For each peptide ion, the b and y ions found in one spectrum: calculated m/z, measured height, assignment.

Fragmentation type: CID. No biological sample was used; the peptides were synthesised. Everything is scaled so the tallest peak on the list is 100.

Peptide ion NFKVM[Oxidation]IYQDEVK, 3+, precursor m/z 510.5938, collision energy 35
```
634.831; 100 "y10++",
618.309; 56 "y5",
708.366; 40 "y11++",
781.373; 28 "y6",
391.190; 20 "y6++",
636.317; 19 "b5",
447.732; 16 "y7++",
490.251; 16 "y4",
570.784; 14 "y9++",
749.401; 14 "b6",
489.282; 12 "b4",
375.224; 10 "y3",
456.736; 10 "b7++",
894.457; 10 "y7",
309.658; 9 "y5++",
262.119; 7 "b2",
246.181; 6 "y2",
521.250; 6 "y8++",
642.800; 6 "b10++",
318.662; 5 "b5++",
692.334; 4 "b11++",
520.765; 2 "b8++",
578.279; 2 "b9++"
```

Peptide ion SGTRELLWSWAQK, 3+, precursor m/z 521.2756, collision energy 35
```
619.320; 100 "y5",
805.399; 99 "y6",
403.203; 98 "y6++",
757.420; 83 "b7",
379.214; 69 "b7++",
472.253; 65 "b8++",
708.357; 65 "b12++",
644.336; 46 "b6",
532.288; 38 "y4",
709.383; 38 "y11++",
346.208; 20 "y3",
310.164; 18 "y5++",
459.745; 15 "y7++",
322.672; 11 "b6++",
943.500; 10 "b8",
515.769; 9 "b9++",
608.809; 7 "b10++",
918.483; 7 "y7",
402.210; 6 "b4",
275.171; 5 "y2",
516.287; 5 "y8++",
531.252; 5 "b5",
658.859; 5 "y10++",
737.894; 3 "y12++",
1030.532; 3 "b9",
246.108; 2 "b3",
266.648; 2 "y4++",
1031.567; 2 "y8"
```

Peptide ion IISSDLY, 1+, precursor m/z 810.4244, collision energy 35
```
629.350; 100 "b6",
516.266; 81 "b5",
584.256; 31 "y5",
295.165; 4 "y2",
497.224; 4 "y4",
314.207; 3 "b3",
401.239; 2 "b4",
410.192; 2 "y3",
697.340; 2 "y6"
```

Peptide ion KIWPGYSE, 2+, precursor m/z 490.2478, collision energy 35
```
552.230; 100 "y5",
428.266; 80 "b3",
745.403; 16 "b6",
235.092; 10 "y2",
832.435; 7 "b7",
738.309; 6 "y6",
851.393; 6 "y7",
242.186; 3 "b2",
455.177; 3 "y4",
148.060; 2 "y1",
416.721; 2 "b7++",
525.318; 2 "b4"
```

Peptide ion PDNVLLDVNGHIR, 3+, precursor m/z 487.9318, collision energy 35
```
518.799; 100 "y9++",
482.283; 85 "y4",
625.354; 85 "y11++",
596.326; 81 "y5",
767.393; 65 "b7",
462.257; 62 "y8++",
348.201; 58 "y6++",
682.868; 58 "y12++",
175.119; 54 "y1",
426.198; 42 "b4",
405.714; 38 "y7++",
539.282; 35 "b5",
288.203; 31 "y2",
810.422; 31 "y7",
213.087; 27 "b2",
298.667; 27 "y5++",
327.130; 23 "b3",
425.262; 19 "y3",
568.333; 19 "y10++",
652.366; 19 "b6",
695.395; 19 "y6",
587.796; 12 "b11++",
923.506; 12 "y8",
241.645; 8 "y4++",
644.338; 4 "b12++",
866.462; 4 "b8"
```

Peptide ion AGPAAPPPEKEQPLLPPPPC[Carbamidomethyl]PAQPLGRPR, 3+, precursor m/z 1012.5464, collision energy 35
```
1334.723; 100 "y24++",
770.414; 12 "y14++",
1286.197; 12 "y23++",
1237.670; 6 "y22++",
368.193; 4 "b5",
932.025; 4 "y17++",
991.580; 2 "y9",
996.054; 2 "y18++",
1124.623; 2 "y20++",
1370.242; 2 "y25++",
1496.811; 2 "b15",
673.362; 1 "y12++",
721.888; 1 "y13++",
826.956; 1 "y15++",
1060.575; 1 "y19++"
```

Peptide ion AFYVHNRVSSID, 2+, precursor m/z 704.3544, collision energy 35
```
927.464; 100 "y8",
581.294; 65 "b10++",
595.302; 61 "y10++",
668.836; 61 "y11++",
637.836; 55 "b11++",
790.405; 55 "y7",
537.778; 42 "b9++",
987.516; 35 "b8",
382.176; 32 "b3",
618.303; 32 "b5",
464.236; 29 "y8++",
676.362; 26 "y6",
1026.533; 26 "y9",
494.262; 19 "b8++",
888.448; 16 "b7",
1189.596; 16 "y10",
481.245; 13 "b4",
732.346; 13 "b6",
513.770; 10 "y9++",
520.261; 10 "y5",
219.113; 6 "b2",
421.193; 6 "y4",
444.727; 6 "b7++",
1074.548; 6 "b9",
247.129; 3 "y2"
```